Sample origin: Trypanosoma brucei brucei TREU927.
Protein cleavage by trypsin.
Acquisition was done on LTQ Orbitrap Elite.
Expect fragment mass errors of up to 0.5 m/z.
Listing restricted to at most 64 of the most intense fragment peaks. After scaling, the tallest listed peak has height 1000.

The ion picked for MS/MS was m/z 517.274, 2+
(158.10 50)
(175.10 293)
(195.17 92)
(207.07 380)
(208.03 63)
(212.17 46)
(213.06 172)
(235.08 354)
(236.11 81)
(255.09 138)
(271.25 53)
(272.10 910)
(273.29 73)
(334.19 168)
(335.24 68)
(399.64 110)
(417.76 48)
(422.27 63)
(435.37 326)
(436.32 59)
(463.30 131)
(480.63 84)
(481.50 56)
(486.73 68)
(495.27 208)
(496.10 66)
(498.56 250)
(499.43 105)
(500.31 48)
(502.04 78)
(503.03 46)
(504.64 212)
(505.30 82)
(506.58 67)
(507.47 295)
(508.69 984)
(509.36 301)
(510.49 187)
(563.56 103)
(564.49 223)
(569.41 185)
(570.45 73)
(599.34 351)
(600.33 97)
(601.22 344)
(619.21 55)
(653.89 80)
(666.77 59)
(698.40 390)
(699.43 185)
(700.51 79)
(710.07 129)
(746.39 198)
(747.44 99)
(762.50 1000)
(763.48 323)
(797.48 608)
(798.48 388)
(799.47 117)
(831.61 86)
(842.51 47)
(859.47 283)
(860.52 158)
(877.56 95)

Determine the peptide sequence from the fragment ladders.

The uncharged mass of the precursor at m/z 517.274 (2+) is 1032.533 Da.

y-ion ladder, read starting at the C-terminus, from H2O plus a proton (19.018):
y1 175.10: +156.08 = R
y3 435.37: +260.27 = possibly E + M, or F + L/I, or L/I + M(+15.99), or P + Y
y4 564.49: +129.12 = E
y6 762.50: +198.01 = possibly P + T, or V + V
y7 877.56: +115.06 = D
From the last y ion to the intact peptide (MH+): 155.98 = R

b series (read from the N-terminus; start 1.007, a proton):
b2 272.10: +271.09 = possibly D + R
b 599.34: +327.24 = an open gap
b 746.39: +147.05 = F
b 859.47: +113.08 = L/I
What is left from the last b ion to MH+ less water: 156.06 = R

Partial sequence: RD<gap 198.01>EFLR. Any L could be I.

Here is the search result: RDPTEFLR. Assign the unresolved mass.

The gap of 198.01 is PT, calculated 198.100.
The peptide's calculated mass is 1032.535 Da.

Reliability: 99%
Fragment assignments: y1-NH3 = 158.10 | y1 = 175.10 | b2-NH3 = 255.09 | y2-NH3 = 271.25 | b2 = 272.10 | y3 = 435.37 | y3+i = 436.32 | parent-H2O^2 = 508.69 | y4 = 564.49 | b5 = 599.34 | b5+i = 600.33 | b6 = 746.39 | b6+i = 747.44 | y6 = 762.50 | y6+i = 763.48 | b7-NH3 = 842.51 | b7 = 859.47 | b7+i = 860.52 | y7 = 877.56